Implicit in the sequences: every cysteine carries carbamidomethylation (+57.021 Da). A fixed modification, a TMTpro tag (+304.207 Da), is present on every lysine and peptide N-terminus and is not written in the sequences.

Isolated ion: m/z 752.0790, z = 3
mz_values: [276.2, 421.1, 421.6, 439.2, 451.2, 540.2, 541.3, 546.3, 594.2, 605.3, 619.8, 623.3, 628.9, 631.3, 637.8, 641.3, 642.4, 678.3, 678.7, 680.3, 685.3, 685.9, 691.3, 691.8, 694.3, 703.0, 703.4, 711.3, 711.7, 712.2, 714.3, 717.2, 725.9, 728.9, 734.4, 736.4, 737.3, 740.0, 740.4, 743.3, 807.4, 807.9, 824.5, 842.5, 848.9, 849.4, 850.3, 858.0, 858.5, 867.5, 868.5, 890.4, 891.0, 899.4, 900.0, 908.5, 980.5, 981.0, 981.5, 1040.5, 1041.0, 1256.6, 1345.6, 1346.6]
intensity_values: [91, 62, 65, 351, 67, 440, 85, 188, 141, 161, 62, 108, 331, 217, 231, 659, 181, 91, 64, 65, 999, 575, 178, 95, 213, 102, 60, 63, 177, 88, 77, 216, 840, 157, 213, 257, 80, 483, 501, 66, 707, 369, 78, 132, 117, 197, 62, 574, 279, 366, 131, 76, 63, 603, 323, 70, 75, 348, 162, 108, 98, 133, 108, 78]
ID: QLPAGATDESILLTTYTR (very high)
Modifications: only the fixed ones
Molecular formula: C93[13C]7H165N23[15N]2O33
Mass error: -1.1 ppm
Backbone bonds with an ion: 11 of 17
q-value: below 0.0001
Fragment matches:
  276.2 y_2
  421.1 y_3-H2O
  439.2 y_3
  540.2 y_4
  541.3 y_4 isotope
  546.3 b_2
  594.2 b_9(2+)
  623.3 y_5-H2O
  628.9 b_10-H2O(2+)
  637.8 b_10(2+)
  641.3 y_5
  642.4 y_5 isotope
  685.3 b_11-H2O(2+)
  694.3 b_11(2+)
  714.3 b_4
  736.4 y_6-H2O
  807.4 b_13(2+)
  824.5 b_6-H2O
  842.5 b_6
  848.9 b_14-H2O(2+)
  858.0 b_14(2+)
  867.5 y_7
  868.5 y_7 isotope
  899.4 b_15-H2O(2+)
  908.5 b_15(2+)
  980.5 y_8
  981.0 b_16-H2O(2+)
  1041.0 b_17(2+)
  1256.6 b_10-H2O

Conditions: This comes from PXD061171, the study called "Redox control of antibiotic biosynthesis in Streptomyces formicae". Source organism: Streptomyces formicae. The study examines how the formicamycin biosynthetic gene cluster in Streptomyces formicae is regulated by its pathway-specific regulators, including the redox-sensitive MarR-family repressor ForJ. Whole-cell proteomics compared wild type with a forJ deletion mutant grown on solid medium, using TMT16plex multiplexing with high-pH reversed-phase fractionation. Recorded for this sample: material: whole-cell biomass; medium: SFM agar; time: 5 days growth. Cleaved with trypsin. The measurements used Orbitrap Eclipse as the mass spectrometer and CID for fragmentation. Fragment tolerance: 0.5 m/z.